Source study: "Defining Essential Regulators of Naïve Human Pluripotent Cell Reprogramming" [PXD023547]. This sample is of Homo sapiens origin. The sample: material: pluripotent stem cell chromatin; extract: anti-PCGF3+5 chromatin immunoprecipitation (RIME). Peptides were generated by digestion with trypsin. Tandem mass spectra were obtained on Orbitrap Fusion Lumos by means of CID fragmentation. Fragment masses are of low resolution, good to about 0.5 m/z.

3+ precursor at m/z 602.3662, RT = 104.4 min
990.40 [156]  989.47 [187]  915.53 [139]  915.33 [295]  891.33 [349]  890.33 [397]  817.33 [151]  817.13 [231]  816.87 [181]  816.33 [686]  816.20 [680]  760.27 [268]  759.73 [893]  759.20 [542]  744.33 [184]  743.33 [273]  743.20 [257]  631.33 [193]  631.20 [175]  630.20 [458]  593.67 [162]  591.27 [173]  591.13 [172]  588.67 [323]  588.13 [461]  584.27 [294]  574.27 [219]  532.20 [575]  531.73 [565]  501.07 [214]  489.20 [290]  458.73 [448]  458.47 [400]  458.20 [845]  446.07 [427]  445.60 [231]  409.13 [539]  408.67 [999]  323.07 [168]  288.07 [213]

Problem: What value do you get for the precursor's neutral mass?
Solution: Using (m/z − 1.00728) × 3, the mass is 1804.077 Da.

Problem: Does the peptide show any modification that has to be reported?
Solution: Yep: a TMTpro tag on the N-terminus and glutarylation on K4.

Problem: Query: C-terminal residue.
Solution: R (arginine).

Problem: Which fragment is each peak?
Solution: 288.07 -> y2; 501.07 -> y4; 630.20 -> y5; 743.33 -> y6; 890.33 -> y7; 446.07 -> y7++; 989.47 -> y8; 574.27 -> b3; 816.33 -> b4; 408.67 -> b4++; 915.33 -> b5; 458.20 -> b5++; 532.20 -> b6++; 588.13 -> b7++; 759.73 -> b10++; 631.20 -> y5 isotope

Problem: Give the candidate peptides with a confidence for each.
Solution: [TMTpro]-GVLK[Glutaryl]VFLENVIR
Estimated confidence: 0.90

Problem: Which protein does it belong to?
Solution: Histone H4 (H4C1, P62805), residues 57 to 68.

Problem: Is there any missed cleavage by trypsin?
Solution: No.